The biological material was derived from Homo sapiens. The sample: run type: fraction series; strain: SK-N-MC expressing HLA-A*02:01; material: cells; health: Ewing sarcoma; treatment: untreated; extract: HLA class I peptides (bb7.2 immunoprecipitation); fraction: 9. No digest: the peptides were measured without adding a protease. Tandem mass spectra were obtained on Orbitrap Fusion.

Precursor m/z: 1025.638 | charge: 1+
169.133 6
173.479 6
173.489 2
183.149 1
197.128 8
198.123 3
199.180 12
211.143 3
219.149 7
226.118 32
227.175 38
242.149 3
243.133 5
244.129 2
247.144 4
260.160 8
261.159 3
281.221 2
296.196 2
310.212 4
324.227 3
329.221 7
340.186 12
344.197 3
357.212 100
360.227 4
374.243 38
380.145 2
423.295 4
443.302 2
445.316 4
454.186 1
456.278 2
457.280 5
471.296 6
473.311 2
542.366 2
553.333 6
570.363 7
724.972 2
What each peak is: 169.133 = internal-VP-CO; 197.128 = internal-VP; 198.123 = internal-PQ-CO; 199.180 = a(2); 219.149 = internal-FV-CO; 226.118 = internal-PQ; 227.175 = b(2); 242.149 = y(2)-H2O; 247.144 = internal-FV; 260.160 = y(2); 261.159 = internal-IF; 296.196 = internal-VPV; 344.197 = internal-FVP; 357.212 = y(3); 360.227 = internal-IFV; 374.243 = b(3); 445.316 = a(4); 456.278 = y(4); 457.280 = internal-IFVP; 473.311 = b(4); 542.366 = a(5); 553.333 = y(5); 570.363 = b(5)
Proposed peptide: IIFVPVPQL
Estimated confidence: very strong
PTMs: none
Chemical formula: C52H84N10O11
Monoisotopic mass: 1024.6321 Da
From protein: Small ribosomal subunit protein eS7 (RPS7, P62081)
Organism: Homo sapiens
Neutral mass: 1024.631 Da